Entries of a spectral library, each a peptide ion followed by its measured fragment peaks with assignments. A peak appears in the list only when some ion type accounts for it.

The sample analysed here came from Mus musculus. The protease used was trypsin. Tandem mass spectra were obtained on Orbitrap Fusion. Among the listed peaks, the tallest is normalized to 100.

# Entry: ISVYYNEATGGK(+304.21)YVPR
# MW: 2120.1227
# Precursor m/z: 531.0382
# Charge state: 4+
#m/e	abundance %	ion
136.076	100	imm(Y)
159.077	3	int. TG
159.113	15	int. SV-CO
173.129	14	a2
175.119	8	y1
183.113	6	b2-H2O
187.108	5	int. SV
201.124	13	b2
216.098	5	int. TGG
226.083	3	int. NE-H2O
235.145	15	int. VY-CO
244.093	9	int. NE
255.146	7	y2-NH3
263.140	6	int. VY
272.173	25	y2
278.114	8	int. YN
282.182	19	b3-H2O
299.140	24	int. YY-CO
300.193	6	b3
305.215	5	cleaved tag
315.133	3	int. NEA
327.135	5	int. YY
332.161	6	int. SVY-H2O
350.172	7	int. SVY
371.241	5	y3
407.158	4	int. YNE
435.261	6	a4
441.178	5	int. YYN
463.257	6	b4
512.318	10	y6²⁺
534.306	10	y4
540.830	28	y7²⁺
547.353	6	int. GGK(+304.21)
591.354	30	y8²⁺
617.866	7	y9-H2O²⁺
626.872	17	y9²⁺
648.398	3	int. TGGK(+304.21)
682.388	9	y10-H2O²⁺
739.409	8	y11-H2O²⁺
748.413	7	y11²⁺
820.941	7	y12-H2O²⁺
902.474	4	y13-H2O²⁺
Est. probability: 99%

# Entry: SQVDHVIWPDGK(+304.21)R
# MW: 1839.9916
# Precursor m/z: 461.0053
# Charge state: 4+
#m/e	abundance %	ion
110.071	76	imm(H)
158.093	6	y1-NH3
159.092	84	imm(W)
175.119	30	y1
198.088	5	b2-H2O
199.072	4	b2-NH3
209.140	28	int. HV-CO
213.088	5	int. PD
216.098	31	b2
225.099	24	int. DH-CO
237.135	17	int. HV
253.094	55	int. DH
272.176	5	int. IW-CO
275.617	5	b5-NH3²⁺
284.130	6	b5²⁺
300.171	7	int. IW
305.215	12	cleaved tag
325.152	6	b6-NH3²⁺
332.726	100	y3²⁺
352.163	72	int. VDH
390.240	12	y4²⁺
430.254	7	y5-NH3²⁺
438.766	75	y5²⁺
451.231	11	int. VDHV
465.247	4	int. DHVI
490.334	5	int. GK(+304.21)
531.806	38	y6²⁺
539.260	12	a5
549.242	4	b5-H2O
567.254	22	b5
588.348	56	y7²⁺
637.883	27	y8²⁺
664.446	7	y3
666.323	14	b6
762.444	5	y4-NH3
763.926	5	y10²⁺
779.403	7	b7
859.499	8	y5-NH3
876.526	21	y5
Est. probability: 99%

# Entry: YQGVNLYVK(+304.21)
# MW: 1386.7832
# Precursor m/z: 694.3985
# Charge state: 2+
#m/e	abundance %	ion
136.076	100	imm(Y)
157.098	7	int. GV
186.088	11	int. QG
200.140	11	int. NL-CO
214.119	8	int. VN
228.135	10	int. NL
249.161	4	int. LY-CO
271.141	21	int. GVN
275.104	15	b2-NH3
277.156	5	int. LY
285.157	12	int. QGV
292.130	48	b2
305.215	12	cleaved tag
327.204	4	int. VNL
331.142	3	b3-H2O
332.125	10	b3-NH3
349.152	58	b3
384.226	6	int. GVNL
391.199	12	int. NLY
420.225	10	a4
431.194	4	b4-NH3
448.221	6	b4
451.321	83	y1
545.237	7	b5-NH3
550.390	71	y2
713.453	49	y3
826.537	16	y4
940.580	13	y5
1096.672	3	y7
Est. probability: 99%

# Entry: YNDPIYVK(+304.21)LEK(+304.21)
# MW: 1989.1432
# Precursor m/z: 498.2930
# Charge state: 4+
#m/e	abundance %	ion
136.076	100	imm(Y)
305.215	90	cleaved tag
327.131	16	int. NDP
374.207	11	int. PIY
393.141	27	b3
451.321	50	y1
490.195	15	b4
562.354	14	y2-H2O
563.380	24	y4²⁺
580.364	46	y2
603.281	11	b5
693.448	13	y3
695.444	24	int. YVK(+304.21)
766.343	12	b6
Est. probability: 99%